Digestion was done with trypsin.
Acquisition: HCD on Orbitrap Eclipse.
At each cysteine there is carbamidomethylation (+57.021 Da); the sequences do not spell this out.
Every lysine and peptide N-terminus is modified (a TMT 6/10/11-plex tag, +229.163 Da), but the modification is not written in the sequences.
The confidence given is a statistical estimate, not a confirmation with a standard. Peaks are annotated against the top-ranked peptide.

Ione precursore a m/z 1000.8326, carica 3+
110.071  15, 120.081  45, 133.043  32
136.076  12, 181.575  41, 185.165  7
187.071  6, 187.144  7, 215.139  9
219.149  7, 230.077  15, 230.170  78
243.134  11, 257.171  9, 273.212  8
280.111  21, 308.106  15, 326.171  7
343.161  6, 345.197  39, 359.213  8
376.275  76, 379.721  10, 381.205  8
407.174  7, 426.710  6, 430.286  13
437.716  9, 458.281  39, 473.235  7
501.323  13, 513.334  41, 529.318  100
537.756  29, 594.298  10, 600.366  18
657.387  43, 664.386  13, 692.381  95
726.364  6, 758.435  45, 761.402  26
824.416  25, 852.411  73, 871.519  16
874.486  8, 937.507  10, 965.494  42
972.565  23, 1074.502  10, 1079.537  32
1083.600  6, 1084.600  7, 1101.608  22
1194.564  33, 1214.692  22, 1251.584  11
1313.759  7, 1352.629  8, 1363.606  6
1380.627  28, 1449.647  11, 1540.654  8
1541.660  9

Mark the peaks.
mz,ion
110.071,imm H
120.081,imm F
133.043,imm C(cam)
136.076,imm Y
187.071,internal-GE
187.144,internal-TL-CO
215.139,internal-TL
230.077,internal-ND
230.170,cleaved tag
243.134,internal-IE
257.171,y(2)²⁺
280.111,internal-CF-CO
308.106,internal-CF
343.161,internal-LND
345.197,b(1)
376.275,y(1)
379.721,y(5)²⁺
407.174,internal-CFV
430.286,a(2)
458.281,b(2)
501.323,a(3)
513.334,y(2)
529.318,b(3)
600.366,y(3)
657.387,y(4)
664.386,a(4)
692.381,b(4)
758.435,y(5)
824.416,a(5)
852.411,b(5)
871.519,y(6)
965.494,b(6)
972.565,y(7)
1079.537,b(7)
1083.600,y(8)-H2O
1084.600,y(8)-H2O M+1
1101.608,y(8)
1194.564,b(8)
1214.692,y(9)
1251.584,b(9)
1313.759,y(10)
1352.629,a(10)
1363.606,b(10)-NH3
1380.627,b(10)
1540.654,b(11)
1541.660,b(11) M+1

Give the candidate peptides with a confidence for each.
DLAYCLNDGECFVIETLTGSHK [confident, 99%]

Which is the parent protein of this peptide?
Pro-neuregulin-3, membrane-bound isoform (Nrg3, O35181), residues 296 to 317.

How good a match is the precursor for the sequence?
With a calculated m/z of 1000.8331, the error comes to -0.5 ppm.

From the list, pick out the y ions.
y1, y2, y3, y4, y5, y6, y7, y8, y9 and y10.

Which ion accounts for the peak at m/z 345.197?
The identity of the m/z 345.197 peak is b(1): the first residue (D), charge 1+.